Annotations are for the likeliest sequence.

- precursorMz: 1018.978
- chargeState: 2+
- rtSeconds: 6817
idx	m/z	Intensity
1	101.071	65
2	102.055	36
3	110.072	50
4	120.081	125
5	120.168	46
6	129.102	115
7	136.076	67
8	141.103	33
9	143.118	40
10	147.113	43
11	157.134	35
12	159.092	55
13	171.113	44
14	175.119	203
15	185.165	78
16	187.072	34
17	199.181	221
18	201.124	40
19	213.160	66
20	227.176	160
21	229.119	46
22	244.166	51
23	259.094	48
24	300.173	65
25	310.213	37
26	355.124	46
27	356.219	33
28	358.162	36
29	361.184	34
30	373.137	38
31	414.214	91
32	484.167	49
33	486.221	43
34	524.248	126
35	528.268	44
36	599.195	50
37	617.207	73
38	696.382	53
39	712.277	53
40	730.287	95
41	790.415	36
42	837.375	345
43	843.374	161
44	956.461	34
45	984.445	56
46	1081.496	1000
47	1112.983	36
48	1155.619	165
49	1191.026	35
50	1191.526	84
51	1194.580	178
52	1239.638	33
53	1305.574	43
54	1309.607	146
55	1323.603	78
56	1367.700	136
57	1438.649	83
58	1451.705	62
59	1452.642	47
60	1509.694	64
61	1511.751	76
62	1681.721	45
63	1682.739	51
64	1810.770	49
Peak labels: 102.06 immonium E; 120.08 immonium F; 136.08 immonium Y; 175.12 y1; 185.17 a2; 187.07 int. DA; 201.12 int. DL-CO; 213.16 b2; 229.12 int. DL; 356.22 b3; 358.16 int. EDL; 361.18 y3; 373.14 int. GDAE; 524.25 y4; 528.27 b5; 837.38 y7; 843.37 b8; 956.46 b9; 984.45 y8; 1081.50 y9; 1194.58 y10; 1309.61 y11; 1438.65 y12; 1509.69 y13
Proposed sequence: IVE[+14.0157]GDAEDLPFPTDYADR, probability 0.55; something unlisted, probability 0.45
Precursor neutral mass: 2035.941 Da

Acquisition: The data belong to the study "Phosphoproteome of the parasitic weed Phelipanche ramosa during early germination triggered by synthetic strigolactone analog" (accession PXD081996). Sample conditions: organism: Phelipanche ramosa; material: seeds. Digestion enzyme: trypsin. Instrument = Orbitrap Exploris 240; fragmentation = HCD.